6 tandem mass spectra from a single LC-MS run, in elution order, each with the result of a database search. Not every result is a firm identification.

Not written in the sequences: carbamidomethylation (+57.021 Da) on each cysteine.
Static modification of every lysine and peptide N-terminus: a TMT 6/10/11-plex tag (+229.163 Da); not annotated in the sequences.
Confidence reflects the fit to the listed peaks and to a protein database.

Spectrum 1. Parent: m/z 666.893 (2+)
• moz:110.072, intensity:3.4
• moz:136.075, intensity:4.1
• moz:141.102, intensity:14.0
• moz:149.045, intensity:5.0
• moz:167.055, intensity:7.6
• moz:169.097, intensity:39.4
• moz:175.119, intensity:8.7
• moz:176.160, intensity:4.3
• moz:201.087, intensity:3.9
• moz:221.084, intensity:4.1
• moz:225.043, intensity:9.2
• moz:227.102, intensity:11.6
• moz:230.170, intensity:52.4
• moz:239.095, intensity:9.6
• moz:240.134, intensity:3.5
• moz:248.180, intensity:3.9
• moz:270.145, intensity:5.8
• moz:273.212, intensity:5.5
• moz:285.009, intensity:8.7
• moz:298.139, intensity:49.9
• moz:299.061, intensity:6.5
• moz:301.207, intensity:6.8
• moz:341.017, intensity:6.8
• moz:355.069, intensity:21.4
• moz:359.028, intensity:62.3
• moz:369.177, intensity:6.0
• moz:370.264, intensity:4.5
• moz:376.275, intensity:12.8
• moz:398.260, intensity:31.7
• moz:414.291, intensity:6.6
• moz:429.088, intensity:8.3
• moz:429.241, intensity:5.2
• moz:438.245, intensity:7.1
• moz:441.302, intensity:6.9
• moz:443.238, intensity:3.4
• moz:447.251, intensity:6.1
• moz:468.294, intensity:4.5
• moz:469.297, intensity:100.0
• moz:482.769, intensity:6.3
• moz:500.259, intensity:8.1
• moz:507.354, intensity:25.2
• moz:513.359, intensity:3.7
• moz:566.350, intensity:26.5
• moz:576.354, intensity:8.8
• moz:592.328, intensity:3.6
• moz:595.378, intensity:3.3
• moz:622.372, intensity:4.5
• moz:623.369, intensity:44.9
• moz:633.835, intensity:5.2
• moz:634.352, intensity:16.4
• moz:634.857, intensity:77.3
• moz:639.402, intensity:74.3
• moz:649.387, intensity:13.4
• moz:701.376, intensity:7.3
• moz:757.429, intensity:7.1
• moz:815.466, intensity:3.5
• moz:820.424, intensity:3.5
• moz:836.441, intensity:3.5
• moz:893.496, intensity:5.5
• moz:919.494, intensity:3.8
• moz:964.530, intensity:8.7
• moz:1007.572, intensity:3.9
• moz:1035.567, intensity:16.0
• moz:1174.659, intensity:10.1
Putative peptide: no confident match

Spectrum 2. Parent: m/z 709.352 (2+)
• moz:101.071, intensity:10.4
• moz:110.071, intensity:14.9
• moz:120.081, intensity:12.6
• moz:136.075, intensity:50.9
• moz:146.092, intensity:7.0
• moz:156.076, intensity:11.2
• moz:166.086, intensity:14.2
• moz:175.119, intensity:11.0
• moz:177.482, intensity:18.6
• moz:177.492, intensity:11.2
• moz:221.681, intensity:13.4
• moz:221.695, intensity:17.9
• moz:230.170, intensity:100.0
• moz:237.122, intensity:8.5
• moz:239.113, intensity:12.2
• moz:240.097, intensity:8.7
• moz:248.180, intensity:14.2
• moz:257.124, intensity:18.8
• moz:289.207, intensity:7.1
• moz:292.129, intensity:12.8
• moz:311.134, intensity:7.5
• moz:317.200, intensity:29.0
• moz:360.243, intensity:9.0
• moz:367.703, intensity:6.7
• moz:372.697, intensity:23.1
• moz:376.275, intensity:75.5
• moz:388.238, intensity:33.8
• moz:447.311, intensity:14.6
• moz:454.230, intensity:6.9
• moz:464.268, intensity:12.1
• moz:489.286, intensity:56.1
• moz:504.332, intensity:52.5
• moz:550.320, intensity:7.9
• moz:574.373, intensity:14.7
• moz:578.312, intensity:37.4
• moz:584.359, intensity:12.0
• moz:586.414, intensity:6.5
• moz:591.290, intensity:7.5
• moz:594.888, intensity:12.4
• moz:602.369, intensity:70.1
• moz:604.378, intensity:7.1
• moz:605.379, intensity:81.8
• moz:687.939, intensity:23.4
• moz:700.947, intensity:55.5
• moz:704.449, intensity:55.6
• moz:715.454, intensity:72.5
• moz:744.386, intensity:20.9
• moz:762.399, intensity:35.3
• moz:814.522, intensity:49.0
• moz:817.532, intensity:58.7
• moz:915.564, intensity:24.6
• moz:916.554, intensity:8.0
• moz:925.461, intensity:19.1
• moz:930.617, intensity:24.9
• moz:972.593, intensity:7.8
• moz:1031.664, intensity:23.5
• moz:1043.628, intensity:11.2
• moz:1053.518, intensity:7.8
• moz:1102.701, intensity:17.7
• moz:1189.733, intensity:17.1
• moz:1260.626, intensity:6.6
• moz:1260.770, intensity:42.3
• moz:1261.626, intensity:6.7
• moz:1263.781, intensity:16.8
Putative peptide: none found
Part of the spectrum fits: SATIIVTGAK (2+), giving y1 = 376.28, b2 = 388.24, y2 = 447.31, b3 = 489.29, y3 = 504.33, b4 = 602.37, y4 = 605.38, y5 = 704.45, b5 = 715.45, b6 = 814.52, y6 = 817.53, y7 = 930.62, b8 = 972.59, y8 = 1031.66, b9 = 1043.63, y9 = 1102.70

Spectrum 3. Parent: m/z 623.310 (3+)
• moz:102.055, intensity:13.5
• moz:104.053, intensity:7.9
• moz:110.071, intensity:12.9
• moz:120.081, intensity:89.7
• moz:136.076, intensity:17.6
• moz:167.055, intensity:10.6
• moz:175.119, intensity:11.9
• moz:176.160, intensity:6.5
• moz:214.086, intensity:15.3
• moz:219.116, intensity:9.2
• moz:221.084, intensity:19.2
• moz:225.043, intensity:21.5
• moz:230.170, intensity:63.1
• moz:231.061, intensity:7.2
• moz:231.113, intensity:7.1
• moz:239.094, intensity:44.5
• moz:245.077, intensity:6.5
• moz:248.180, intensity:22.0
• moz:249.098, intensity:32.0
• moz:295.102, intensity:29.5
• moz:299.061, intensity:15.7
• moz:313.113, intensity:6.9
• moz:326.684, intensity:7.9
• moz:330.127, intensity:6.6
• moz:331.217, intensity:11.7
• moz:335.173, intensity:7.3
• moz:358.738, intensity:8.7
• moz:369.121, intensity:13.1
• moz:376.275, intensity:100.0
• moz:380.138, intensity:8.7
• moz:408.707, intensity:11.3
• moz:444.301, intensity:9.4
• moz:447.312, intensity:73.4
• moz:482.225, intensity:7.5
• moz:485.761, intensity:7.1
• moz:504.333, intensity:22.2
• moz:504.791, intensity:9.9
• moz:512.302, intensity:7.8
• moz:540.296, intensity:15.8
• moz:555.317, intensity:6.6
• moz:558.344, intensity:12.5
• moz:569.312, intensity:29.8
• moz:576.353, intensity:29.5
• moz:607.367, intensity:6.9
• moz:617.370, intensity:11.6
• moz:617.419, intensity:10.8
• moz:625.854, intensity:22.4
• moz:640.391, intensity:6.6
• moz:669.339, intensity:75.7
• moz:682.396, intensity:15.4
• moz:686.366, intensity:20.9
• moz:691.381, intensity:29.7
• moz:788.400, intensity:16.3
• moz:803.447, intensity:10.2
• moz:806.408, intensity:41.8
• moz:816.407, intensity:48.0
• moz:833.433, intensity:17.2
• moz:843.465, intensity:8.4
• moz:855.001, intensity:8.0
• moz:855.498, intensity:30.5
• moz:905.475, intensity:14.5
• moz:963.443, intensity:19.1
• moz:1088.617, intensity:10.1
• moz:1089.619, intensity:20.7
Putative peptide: no peptide assigned
Part of the spectrum fits: NNVEFMVDDEAK (3+), giving y1 = 376.28, y2 = 447.31, y3 = 576.35, b4 = 686.37, y4 = 691.38, y5 = 806.41, b5 = 833.43, y6 = 905.48

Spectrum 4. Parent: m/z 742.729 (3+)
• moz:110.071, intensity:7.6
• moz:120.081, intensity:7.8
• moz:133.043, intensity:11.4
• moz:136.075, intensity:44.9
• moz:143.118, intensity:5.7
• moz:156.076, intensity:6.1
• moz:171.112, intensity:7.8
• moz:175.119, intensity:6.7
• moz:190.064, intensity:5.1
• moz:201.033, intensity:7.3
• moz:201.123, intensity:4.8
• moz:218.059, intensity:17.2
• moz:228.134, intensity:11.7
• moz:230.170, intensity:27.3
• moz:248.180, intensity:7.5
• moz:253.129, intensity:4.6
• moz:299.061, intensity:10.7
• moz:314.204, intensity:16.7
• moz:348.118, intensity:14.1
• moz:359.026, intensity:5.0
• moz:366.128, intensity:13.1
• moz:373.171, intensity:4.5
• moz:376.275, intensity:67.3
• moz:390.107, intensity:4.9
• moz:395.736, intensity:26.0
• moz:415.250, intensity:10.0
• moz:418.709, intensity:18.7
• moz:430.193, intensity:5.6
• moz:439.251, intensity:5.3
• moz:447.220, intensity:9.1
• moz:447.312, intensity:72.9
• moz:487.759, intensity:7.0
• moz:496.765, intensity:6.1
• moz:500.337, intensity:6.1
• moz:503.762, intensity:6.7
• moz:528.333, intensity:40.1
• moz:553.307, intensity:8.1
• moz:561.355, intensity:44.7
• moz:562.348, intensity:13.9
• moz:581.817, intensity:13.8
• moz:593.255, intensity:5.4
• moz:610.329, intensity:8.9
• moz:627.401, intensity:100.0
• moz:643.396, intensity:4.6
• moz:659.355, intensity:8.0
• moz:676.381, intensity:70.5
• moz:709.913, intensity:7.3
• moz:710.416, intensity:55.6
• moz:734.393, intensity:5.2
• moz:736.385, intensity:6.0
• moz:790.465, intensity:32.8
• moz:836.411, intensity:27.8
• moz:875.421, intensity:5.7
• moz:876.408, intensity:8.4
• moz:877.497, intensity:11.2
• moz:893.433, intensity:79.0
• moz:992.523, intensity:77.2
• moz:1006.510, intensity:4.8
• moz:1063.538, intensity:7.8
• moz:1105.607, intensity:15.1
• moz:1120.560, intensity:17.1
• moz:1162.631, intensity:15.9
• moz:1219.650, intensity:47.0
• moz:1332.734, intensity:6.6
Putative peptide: no confident match
Part of the spectrum fits: GQIVYSDLGGLGCNNAK (3+), giving y1 = 376.28, b2 = 415.25, y2 = 447.31, b3 = 528.33, y3 = 561.36, b4 = 627.40, b5 = 790.47, b6 = 877.50, b7 = 992.52, b8 = 1105.61, b9 = 1162.63, b10 = 1219.65, b11 = 1332.73

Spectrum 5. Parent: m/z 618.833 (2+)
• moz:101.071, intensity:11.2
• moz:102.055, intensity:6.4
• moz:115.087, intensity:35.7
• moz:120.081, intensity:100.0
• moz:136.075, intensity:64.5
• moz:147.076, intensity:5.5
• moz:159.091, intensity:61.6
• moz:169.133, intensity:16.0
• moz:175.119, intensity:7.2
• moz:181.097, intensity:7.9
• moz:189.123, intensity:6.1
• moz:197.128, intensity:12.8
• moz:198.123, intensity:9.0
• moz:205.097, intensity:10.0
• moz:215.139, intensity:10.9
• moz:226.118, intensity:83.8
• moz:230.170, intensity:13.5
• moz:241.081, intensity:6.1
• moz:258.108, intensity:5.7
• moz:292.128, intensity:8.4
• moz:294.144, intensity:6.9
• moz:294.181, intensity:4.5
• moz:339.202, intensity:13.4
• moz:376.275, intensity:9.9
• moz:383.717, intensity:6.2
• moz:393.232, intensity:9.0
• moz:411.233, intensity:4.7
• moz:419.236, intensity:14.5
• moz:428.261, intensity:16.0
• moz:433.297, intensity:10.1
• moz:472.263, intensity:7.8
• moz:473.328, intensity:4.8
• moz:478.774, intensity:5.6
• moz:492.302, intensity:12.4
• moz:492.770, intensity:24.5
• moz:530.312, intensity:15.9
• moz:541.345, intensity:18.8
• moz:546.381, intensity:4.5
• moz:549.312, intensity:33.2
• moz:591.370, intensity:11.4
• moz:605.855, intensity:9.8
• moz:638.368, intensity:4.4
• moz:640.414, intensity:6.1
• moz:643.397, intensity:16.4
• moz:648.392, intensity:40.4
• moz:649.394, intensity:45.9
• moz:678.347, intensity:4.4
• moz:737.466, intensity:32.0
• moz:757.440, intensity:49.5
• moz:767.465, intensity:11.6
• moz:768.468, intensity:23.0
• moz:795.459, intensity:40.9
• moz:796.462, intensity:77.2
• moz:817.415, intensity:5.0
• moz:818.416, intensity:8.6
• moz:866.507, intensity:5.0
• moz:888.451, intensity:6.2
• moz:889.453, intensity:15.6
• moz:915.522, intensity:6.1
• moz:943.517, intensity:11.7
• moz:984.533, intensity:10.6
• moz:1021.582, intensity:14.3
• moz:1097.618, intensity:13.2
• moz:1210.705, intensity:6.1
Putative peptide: TQALNWFGA (prob. 70%)
Peak annotations:
• moz:101.071, intensity:11.2, ion:imm Q
• moz:102.055, intensity:6.4, ion:?
• moz:115.087, intensity:35.7, ion:?
• moz:120.081, intensity:100.0, ion:imm F
• moz:136.075, intensity:64.5, ion:?
• moz:147.076, intensity:5.5, ion:y2
• moz:159.091, intensity:61.6, ion:imm W
• moz:169.133, intensity:16.0, ion:?
• moz:175.119, intensity:7.2, ion:?
• moz:181.097, intensity:7.9, ion:?
• moz:189.123, intensity:6.1, ion:?
• moz:197.128, intensity:12.8, ion:?
• moz:198.123, intensity:9.0, ion:?
• moz:205.097, intensity:10.0, ion:?
• moz:215.139, intensity:10.9, ion:?
• moz:226.118, intensity:83.8, ion:?
• moz:230.170, intensity:13.5, ion:whole tag
• moz:241.081, intensity:6.1, ion:?
• moz:258.108, intensity:5.7, ion:?
• moz:292.128, intensity:8.4, ion:?
• moz:294.144, intensity:6.9, ion:y3
• moz:294.181, intensity:4.5, ion:?
• moz:339.202, intensity:13.4, ion:?
• moz:376.275, intensity:9.9, ion:?
• moz:383.717, intensity:6.2, ion:?
• moz:393.232, intensity:9.0, ion:?
• moz:411.233, intensity:4.7, ion:?
• moz:419.236, intensity:14.5, ion:?
• moz:428.261, intensity:16.0, ion:?
• moz:433.297, intensity:10.1, ion:?
• moz:472.263, intensity:7.8, ion:?
• moz:473.328, intensity:4.8, ion:?
• moz:478.774, intensity:5.6, ion:?
• moz:492.302, intensity:12.4, ion:?
• moz:492.770, intensity:24.5, ion:?
• moz:530.312, intensity:15.9, ion:b3
• moz:541.345, intensity:18.8, ion:?
• moz:546.381, intensity:4.5, ion:?
• moz:549.312, intensity:33.2, ion:?
• moz:591.370, intensity:11.4, ion:?
• moz:605.855, intensity:9.8, ion:?
• moz:638.368, intensity:4.4, ion:?
• moz:640.414, intensity:6.1, ion:?
• moz:643.397, intensity:16.4, ion:b4
• moz:648.392, intensity:40.4, ion:?
• moz:649.394, intensity:45.9, ion:?
• moz:678.347, intensity:4.4, ion:?
• moz:737.466, intensity:32.0, ion:?
• moz:757.440, intensity:49.5, ion:b5
• moz:767.465, intensity:11.6, ion:?
• moz:768.468, intensity:23.0, ion:?
• moz:795.459, intensity:40.9, ion:?
• moz:796.462, intensity:77.2, ion:?
• moz:817.415, intensity:5.0, ion:?
• moz:818.416, intensity:8.6, ion:?
• moz:866.507, intensity:5.0, ion:?
• moz:888.451, intensity:6.2, ion:?
• moz:889.453, intensity:15.6, ion:?
• moz:915.522, intensity:6.1, ion:a6
• moz:943.517, intensity:11.7, ion:b6
• moz:984.533, intensity:10.6, ion:?
• moz:1021.582, intensity:14.3, ion:?
• moz:1097.618, intensity:13.2, ion:?
• moz:1210.705, intensity:6.1, ion:?

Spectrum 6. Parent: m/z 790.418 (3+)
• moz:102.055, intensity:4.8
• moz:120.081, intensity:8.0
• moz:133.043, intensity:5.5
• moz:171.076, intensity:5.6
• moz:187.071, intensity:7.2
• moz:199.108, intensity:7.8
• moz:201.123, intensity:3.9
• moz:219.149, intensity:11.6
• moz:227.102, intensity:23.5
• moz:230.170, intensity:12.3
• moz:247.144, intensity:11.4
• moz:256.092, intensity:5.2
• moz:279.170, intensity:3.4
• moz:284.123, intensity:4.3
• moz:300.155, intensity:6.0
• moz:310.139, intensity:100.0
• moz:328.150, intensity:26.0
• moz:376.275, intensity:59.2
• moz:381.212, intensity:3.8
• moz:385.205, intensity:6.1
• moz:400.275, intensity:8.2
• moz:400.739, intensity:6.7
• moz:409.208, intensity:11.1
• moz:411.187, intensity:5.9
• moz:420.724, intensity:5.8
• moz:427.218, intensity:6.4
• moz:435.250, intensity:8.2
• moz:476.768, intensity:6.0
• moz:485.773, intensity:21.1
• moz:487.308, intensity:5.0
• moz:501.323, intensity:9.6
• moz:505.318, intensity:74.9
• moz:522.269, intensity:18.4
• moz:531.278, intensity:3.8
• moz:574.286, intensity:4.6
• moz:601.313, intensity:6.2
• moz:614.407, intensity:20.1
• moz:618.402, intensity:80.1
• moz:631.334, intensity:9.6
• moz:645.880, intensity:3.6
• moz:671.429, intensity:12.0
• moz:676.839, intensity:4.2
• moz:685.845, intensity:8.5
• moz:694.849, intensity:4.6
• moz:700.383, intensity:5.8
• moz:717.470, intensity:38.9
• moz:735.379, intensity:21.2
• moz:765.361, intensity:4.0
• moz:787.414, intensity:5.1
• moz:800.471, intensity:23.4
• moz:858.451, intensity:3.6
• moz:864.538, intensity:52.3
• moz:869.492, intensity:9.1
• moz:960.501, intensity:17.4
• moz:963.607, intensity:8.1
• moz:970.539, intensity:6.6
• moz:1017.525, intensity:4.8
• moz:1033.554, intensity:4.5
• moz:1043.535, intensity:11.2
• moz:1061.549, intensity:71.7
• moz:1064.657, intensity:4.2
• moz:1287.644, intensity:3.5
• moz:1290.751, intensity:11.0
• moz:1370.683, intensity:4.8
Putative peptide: unidentified

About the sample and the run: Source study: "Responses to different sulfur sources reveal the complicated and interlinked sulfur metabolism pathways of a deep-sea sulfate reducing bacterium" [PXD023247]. The analysed material came from Oceanidesulfovibrio marinus. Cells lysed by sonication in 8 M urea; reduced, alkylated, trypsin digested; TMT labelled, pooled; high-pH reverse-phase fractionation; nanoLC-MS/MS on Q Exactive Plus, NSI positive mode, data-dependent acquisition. The sample: run type: fraction series; strain: CS1; material: cells. Enzymatic digestion was performed using trypsin. Acquired on Q Exactive Plus with HCD.